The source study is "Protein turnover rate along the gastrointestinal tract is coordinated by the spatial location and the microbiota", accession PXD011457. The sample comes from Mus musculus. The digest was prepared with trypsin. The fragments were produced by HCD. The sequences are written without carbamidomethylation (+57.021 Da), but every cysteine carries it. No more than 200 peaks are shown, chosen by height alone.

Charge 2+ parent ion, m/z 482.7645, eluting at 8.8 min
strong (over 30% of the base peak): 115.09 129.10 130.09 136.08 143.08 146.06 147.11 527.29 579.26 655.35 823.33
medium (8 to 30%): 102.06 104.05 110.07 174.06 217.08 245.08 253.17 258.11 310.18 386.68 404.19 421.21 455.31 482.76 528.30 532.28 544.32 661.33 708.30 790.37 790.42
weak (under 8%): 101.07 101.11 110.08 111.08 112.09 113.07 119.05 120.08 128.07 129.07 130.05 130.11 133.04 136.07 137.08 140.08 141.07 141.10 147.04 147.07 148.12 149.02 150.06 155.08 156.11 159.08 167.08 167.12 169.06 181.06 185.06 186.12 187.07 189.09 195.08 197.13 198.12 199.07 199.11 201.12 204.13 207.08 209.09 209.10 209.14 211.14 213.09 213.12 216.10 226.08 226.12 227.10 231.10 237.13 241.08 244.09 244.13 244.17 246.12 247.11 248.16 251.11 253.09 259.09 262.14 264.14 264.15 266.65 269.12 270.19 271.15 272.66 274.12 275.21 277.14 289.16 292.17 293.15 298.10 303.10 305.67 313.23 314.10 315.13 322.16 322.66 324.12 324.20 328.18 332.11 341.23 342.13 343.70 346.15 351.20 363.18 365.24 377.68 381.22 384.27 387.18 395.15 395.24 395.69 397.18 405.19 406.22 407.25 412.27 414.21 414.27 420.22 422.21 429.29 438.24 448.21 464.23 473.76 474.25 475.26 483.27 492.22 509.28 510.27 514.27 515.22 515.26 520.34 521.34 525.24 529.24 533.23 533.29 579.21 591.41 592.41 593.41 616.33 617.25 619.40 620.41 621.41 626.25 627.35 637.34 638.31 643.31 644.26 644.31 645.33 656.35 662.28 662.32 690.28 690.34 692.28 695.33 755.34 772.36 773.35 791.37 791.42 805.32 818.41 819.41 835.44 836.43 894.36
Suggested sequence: LRAADQYK - 99%
Modifications: none
Error: +0.7 ppm
Bonds covered: 6 of 7
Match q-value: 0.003
From protein: Fatty acid synthase (Fasn, P19096)
Location: 2420-2427
Organism: Mus musculus
Residues whose order the peaks leave open: L1-R2
Assignments:
y1: 147.11
y2: 310.18
y3: 438.24
y6: 695.33
b2: 270.19
b3: 341.23
b4: 412.27
b5: 527.29
b5++: 264.15
b6: 655.35
b6++: 328.18
b7: 818.41
y1-H2O: 129.10
y1-NH3: 130.09
y2-H2O: 292.17
y2-NH3: 293.15
y3-H2O: 420.22
y3-NH3: 421.21
b2-NH3: 253.17
b3-NH3: 324.20
b4-NH3: 395.24
b4-NH3++: 198.12
b5-H2O: 509.28
b5-NH3: 510.27
b6-H2O: 637.34
a3: 313.23
a4: 384.27
a6: 627.35
a7: 790.42
precursor-H2O++: 473.76
precursor-NH3++: 474.25
precursor++: 482.76
internal-AAD: 258.11
internal-ADQ: 315.13
internal-RAAD: 414.21
imm Q: 101.07
imm K: 101.11
imm R-NH3: 112.09
imm Y: 136.08
y1-H2O isotope: 130.11
imm Y isotope: 137.08
y1 isotope: 148.12
y3-NH3 isotope: 422.21
precursor++ isotope: 483.27
b5 isotope: 528.30
b6 isotope: 656.35
a7 isotope: 791.42
b7 isotope: 819.41